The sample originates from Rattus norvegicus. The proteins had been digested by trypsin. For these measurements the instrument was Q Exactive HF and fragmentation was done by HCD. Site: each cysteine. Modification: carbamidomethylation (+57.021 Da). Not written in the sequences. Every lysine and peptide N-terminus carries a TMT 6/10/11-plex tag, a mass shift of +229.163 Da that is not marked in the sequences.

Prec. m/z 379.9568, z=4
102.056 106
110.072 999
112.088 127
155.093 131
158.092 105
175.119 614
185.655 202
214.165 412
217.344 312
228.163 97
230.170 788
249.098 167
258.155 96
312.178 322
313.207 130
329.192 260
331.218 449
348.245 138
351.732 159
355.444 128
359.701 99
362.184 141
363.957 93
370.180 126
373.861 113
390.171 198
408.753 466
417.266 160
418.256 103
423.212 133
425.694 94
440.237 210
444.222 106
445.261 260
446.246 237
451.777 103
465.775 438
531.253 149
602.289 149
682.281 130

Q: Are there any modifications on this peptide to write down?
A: Yes, report oxidation on M5.

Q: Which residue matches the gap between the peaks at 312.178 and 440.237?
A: A difference of 128.059 is observed; it matches glutamine (Q), residue mass 128.059.

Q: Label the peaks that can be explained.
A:
| m/z | ion |
|---|---|
| 175.12 | y1 +R |
| 312.18 | y2 +H |
| 440.24 | y3 +Q |
| 351.73 | b2++ +DK |
| 408.75 | b3++ +N |
| 465.78 | b4++ +N |
| 158.09 | y1-NH3 |
| 423.21 | y3-NH3 |
| 363.96 | p-CH4SO++++ |
| 110.07 | imm H |
| 112.09 | imm R-NH3 |
| 230.17 | intact tag |

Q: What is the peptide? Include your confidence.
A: DKNNM[+15.9949]QHR
Estimated confidence: 99%
Other possibilities: -

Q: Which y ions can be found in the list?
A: y1, y2 and y3.